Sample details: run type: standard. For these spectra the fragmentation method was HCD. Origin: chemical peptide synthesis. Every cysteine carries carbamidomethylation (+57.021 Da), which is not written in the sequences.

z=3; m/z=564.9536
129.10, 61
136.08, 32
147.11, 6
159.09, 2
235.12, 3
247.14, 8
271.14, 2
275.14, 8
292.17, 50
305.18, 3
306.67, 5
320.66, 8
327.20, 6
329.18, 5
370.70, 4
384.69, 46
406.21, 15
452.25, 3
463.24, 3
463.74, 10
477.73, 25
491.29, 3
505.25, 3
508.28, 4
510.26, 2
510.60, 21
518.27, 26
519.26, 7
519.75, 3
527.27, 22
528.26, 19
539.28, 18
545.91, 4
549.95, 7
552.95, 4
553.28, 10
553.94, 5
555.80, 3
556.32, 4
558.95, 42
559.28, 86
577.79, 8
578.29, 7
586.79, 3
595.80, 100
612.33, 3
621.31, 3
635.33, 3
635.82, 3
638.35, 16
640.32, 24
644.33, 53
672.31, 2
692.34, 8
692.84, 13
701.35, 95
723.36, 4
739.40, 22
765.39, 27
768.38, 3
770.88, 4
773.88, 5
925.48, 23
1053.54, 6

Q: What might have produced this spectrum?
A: YKNPHQWTVSFGTK
Confidence: firm
Not ruled out: none

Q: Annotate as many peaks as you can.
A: 595.80 [y10^2], 701.35 [y12^2], 559.28 [precursor-NH3^3], 129.10 [y1-H2O], 644.33 [y11^2], 292.17 [b2], 384.69 [b6^2], 558.95 [precursor-H2O^3], 136.08 [Y immonium], 765.39 [y13^2], 518.27 [y9-H2O^2], 477.73 [b7^2], 640.32 [b5], 925.48 [y8], 527.27 [y9^2], 739.40 [y7], 510.60 [y13^3], 528.26 [b8^2], 539.28 [y5], 638.35 [y6], 406.21 [b3], 692.84 [y12-NH3^2], 320.66 [b5^2], 692.34 [y12-H2O^2], 275.14 [b2-NH3], 577.79 [b9^2], 147.11 [y1], 1053.54 [y9], 773.88 [b13^2], 723.36 [b12^2], 768.38 [b6], 305.18 [y3], 612.33 [a5], 452.25 [y4], 586.79 [y10-H2O^2], 235.12 [PH internal], 463.24 [y8^2], 621.31 [b10^2], 159.09 [W immonium]